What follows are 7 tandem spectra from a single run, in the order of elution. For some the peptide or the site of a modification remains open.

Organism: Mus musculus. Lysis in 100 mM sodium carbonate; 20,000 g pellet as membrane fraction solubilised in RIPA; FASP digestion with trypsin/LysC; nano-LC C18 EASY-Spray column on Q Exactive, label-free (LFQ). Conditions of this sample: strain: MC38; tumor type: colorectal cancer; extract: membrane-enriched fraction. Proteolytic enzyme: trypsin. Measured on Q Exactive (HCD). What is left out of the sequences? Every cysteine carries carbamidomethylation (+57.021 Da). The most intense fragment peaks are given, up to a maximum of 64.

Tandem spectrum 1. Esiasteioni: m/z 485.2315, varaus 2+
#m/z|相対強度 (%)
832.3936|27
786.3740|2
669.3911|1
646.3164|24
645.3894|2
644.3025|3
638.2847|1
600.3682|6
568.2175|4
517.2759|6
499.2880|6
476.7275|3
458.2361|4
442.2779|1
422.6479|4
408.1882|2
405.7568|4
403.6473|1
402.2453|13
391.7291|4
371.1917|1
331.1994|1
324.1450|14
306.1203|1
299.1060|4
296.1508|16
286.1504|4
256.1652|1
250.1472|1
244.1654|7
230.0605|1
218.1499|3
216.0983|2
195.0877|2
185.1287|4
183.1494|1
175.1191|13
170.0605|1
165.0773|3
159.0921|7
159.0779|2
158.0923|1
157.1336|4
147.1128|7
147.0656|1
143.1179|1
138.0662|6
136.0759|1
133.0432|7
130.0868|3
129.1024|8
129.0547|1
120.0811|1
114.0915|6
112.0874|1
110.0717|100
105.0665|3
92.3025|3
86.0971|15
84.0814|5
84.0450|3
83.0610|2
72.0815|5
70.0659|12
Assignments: 175.1191 [y1], 402.2453 [y3], 517.2759 [y4], 646.3164 [y5], 832.3936 [y6], 324.1450 [b2], 568.2175 [b4], 158.0923 [y1-NH3], 286.1504 [y2-NH3], 408.1882 [y6-NH3^2], 296.1508 [a2], 72.0815 [imm(V)], 84.0450 [imm(E-H2O)], 110.0717 [imm(H)], 112.0874 [imm(R-NH3)], 159.0921 [imm(W)]
First choice: HWEDVQR
ID confidence: very strong, 98%
PTMs: none; Calculated mass: 968.4464 Da; Observed mass: 968.448 Da; Termini: one end was not made by the enzyme

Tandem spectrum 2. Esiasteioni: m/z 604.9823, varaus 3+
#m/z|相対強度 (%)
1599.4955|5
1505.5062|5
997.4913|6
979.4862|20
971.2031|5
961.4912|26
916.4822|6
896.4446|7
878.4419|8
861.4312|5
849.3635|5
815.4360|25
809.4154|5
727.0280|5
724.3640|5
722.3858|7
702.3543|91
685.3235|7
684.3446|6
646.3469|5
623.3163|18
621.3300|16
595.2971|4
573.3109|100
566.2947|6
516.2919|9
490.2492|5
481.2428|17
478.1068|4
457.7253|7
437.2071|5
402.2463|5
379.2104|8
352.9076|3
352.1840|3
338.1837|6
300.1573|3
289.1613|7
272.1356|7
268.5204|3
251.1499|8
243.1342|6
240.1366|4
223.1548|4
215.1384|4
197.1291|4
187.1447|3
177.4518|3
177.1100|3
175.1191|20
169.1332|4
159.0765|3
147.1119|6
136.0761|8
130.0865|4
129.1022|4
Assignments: 175.1191 [y1], 289.1613 [y2], 402.2463 [y3], 516.2919 [y4], 573.3109 [y5], 702.3543 [y6], 815.4360 [y7], 916.4822 [y8], 379.2104 [b3], 621.3300 [b5], 722.3858 [b6], 809.4154 [b7], 896.4446 [b8], 997.4913 [b9], 272.1356 [y2-NH3], 684.3446 [y6-H2O], 685.3235 [y6-NH3], 878.4419 [b8-H2O], 979.4862 [b9-H2O], 490.2492 [b9-H2O^2], 187.1447 [internal-TL-CO], 197.1291 [internal-TL-H2O], 215.1384 [internal-TL], 223.1548 [internal-HL-CO], 243.1342 [internal-LE], 251.1499 [internal-HL], 300.1573 [internal-LEG], 481.2428 [internal-HLET]
First choice: LQHLETSSTLEGNINR with an M+1 precursor
ID confidence: very strong, 99%
PTMs: none; Calculated mass: 1810.9173 Da; Protein: Protein shisa-like-2B (Shisal2b, Q9D1Y9); Observed mass: 1811.925 Da (M+1 peak)

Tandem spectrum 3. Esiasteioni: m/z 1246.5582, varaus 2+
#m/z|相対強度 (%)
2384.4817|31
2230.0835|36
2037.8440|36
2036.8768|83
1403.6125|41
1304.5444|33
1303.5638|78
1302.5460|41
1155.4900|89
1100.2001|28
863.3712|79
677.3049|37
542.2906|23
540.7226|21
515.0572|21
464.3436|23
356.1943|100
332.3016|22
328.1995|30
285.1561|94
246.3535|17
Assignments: 677.3049 [y6], 863.3712 [y8], 1155.4900 [y10], 1302.5460 [y11], 1403.6125 [y12], 285.1561 [b3], 356.1943 [b4], 542.2906 [b6], 328.1995 [a4]
First choice: GLNAVSNSTNETFYEADDGTQEK with an M+2 precursor
ID confidence: strong, 90%
PTMs: none; Calculated mass: 2489.0830 Da; Protein: Protein shisa-like-2B (Shisal2b, Q9D1Y9); Observed mass: 2491.102 Da (M+2 peak)

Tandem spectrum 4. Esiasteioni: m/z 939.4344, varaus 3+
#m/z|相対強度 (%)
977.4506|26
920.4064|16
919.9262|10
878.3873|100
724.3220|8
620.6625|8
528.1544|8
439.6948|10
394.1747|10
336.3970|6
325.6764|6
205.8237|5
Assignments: 394.1747 [y3], 878.3873 [y8], 439.6948 [y8^2], 977.4506 [y9], 919.9262 [b16^2]
First choice: KELDTETLGTCTDFQVVPGCGISCK with an M+1 precursor
ID confidence: very weak, 30%
Other candidates: KELDTETLGTCTDFQ(+0.98)VVPGCGISCK, very weak, 25%
Observed mass: 2815.281 Da (M+1 peak)

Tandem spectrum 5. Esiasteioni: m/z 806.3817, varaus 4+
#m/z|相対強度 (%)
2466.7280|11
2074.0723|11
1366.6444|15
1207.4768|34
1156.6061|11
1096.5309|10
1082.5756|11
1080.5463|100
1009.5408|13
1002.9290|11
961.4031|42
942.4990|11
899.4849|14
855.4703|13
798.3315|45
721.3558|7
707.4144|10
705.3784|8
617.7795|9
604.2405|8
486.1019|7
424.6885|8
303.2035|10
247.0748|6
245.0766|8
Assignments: 303.2035 [y3], 707.4144 [y7], 855.4703 [y17^2], 942.4990 [y19^2], 798.3315 [b7], 961.4031 [b8], 1207.4768 [b10], 604.2405 [b10^2]
First choice: RPNDADEYMDMSSPGSHLVVNQASFAVVGK with an M+1 precursor
ID confidence: weak, 60%
Observed mass: 3221.498 Da (M+1 peak)

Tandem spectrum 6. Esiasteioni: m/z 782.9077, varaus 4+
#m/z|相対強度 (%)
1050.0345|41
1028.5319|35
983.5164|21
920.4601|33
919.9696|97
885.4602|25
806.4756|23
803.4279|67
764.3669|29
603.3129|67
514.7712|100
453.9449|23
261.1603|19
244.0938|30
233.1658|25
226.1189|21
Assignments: 603.3129 [y5], 803.4279 [y7], 1028.5319 [y9], 514.7712 [y9^2], 983.5164 [y18^2], 885.4602 [b16^2], 1050.0345 [b19^2], 919.9696 [b17-H2O^2], 226.1189 [internal-PQ]
First choice: ETSIELDVHHPPTVTLSIEPQTVLEGER with an M+2 precursor
ID confidence: weak, 60%
Observed mass: 3127.602 Da (M+2 peak)

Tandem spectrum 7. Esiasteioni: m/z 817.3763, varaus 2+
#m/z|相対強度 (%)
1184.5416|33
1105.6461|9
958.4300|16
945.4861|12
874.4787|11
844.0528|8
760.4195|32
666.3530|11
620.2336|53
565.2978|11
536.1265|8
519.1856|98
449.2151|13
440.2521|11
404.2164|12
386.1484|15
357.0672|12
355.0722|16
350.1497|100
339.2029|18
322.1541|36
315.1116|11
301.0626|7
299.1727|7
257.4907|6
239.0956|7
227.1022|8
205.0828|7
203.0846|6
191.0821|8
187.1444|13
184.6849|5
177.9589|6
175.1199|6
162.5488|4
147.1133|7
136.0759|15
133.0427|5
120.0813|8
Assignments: 205.0828 [y2], 519.1856 [y5], 620.2336 [y6], 958.4300 [y9], 350.1497 [b2], 449.2151 [b3], 322.1541 [a2], 227.1022 [internal-PE], 315.1116 [internal-PGC], 339.2029 [internal-PLQ], 386.1484 [internal-PGCA], 440.2521 [internal-PLQT], 565.2978 [internal-PEPLQ], 133.0427 [imm(C(cam))], 136.0759 [imm(Y)]
First choice: YWVPEPLQTPGCAD with an M+1 precursor
ID confidence: strong, 90%
PTMs: only the fixed ones; Calculated mass: 1631.7290 Da; Protein: Mpv17-like protein 2 (Mpv17l2, Q8VIK2); Observed mass: 1632.738 Da (M+1 peak)